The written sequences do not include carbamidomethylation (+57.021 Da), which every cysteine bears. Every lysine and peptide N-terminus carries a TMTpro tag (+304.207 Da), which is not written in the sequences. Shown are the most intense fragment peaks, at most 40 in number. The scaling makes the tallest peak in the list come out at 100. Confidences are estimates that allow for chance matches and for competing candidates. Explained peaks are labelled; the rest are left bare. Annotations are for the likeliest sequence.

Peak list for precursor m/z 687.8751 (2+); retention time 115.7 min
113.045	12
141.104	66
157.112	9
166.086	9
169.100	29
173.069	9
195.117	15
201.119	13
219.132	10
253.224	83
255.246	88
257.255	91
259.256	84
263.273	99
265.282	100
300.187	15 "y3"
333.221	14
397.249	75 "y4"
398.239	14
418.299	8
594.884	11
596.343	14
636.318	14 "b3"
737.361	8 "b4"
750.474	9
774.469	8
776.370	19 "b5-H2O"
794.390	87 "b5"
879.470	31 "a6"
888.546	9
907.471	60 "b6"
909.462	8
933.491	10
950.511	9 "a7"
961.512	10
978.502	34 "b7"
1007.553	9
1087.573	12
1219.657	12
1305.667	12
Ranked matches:
* ESDTGLAPPAL: 0.99
Molecular formula: C54[13C]7H100N12[15N]2O21 | Theoretical neutral mass: 1373.7363 Da | Share of listed intensity explained: 29% | Cleavages seen: 6 of 10 | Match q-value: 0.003 | Precursor neutral mass: 1373.736 Da | Order not fixed by the main ion series: E1-D3, P9-L11

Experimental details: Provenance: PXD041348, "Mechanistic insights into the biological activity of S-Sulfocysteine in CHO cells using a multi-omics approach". The analysed material came from Cricetulus griseus. The sample: run type: fraction series; strain: CHO-K1 GS; material: cells; extract: tryptic peptides, high pH reversed-phase fraction; fraction: fraction 1. Enzymatic digestion was performed using trypsin. Measured on timsTOF Pro.